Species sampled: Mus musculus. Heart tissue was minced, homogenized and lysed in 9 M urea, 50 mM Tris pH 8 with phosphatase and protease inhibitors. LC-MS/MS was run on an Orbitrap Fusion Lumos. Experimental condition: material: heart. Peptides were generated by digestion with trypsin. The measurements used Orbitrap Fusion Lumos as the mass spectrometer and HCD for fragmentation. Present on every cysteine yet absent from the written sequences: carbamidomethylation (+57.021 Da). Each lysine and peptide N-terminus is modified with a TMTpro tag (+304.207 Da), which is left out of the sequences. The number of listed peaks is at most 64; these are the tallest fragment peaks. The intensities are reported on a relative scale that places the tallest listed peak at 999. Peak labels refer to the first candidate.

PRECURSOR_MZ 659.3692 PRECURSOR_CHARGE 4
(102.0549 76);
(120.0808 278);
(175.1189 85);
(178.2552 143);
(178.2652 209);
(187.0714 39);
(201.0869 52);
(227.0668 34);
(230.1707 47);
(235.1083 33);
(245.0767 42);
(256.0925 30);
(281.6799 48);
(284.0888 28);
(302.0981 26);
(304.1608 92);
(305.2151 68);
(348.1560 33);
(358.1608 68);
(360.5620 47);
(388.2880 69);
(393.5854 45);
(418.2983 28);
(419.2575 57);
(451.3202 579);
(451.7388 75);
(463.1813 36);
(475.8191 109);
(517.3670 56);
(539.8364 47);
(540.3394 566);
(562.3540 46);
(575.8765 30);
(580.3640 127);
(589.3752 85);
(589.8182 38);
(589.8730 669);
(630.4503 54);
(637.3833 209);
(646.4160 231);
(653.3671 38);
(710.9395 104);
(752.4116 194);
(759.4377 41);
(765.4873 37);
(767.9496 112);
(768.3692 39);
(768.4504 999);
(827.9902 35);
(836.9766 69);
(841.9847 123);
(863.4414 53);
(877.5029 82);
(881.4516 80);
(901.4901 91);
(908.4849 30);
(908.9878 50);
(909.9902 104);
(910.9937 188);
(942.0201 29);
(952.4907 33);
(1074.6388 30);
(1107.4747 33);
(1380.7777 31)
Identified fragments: y1 +K 451.3202; y2 +E 580.3640; y3 +G 637.3833; y4 +D 752.4116; y5 +E 881.4516; y6 +A 952.4907; b1 +N 419.2575; b3^2 +VK 475.8191; b4^2 +E 540.3394; b5^2 +V 589.8730; b6^2 +L 646.4160; b7^2 +E 710.9395; b8^2 +D 768.4504; b9^2 +F 841.9847; b10^2 +A 877.5029; b11^2 +E 942.0201; y2-H2O 562.3540; y2-H2O^2 281.6799; y5-H2O 863.4414; b8-H2O^2 759.4377; internal GE 187.0714; internal AE 201.0869; internal ED-H2O 227.0668; internal ED 245.0767; internal EDG-H2O 284.0888; internal EDG 302.0981; internal FAE 348.1560; internal LED 358.1608; internal EDFA 463.1813; immonium E 102.0549; immonium F 120.0808; tag ion 305.2151
Peptide matches: {"NVKEVLEDFAEDGEK": 0.99}
Calculated mass: 2633.4370 Da | Precursor error: +4.1 ppm | Intensity explained: 71% | Cleavages seen: 13 of 14 | Order not shown by the fragments: V2-K3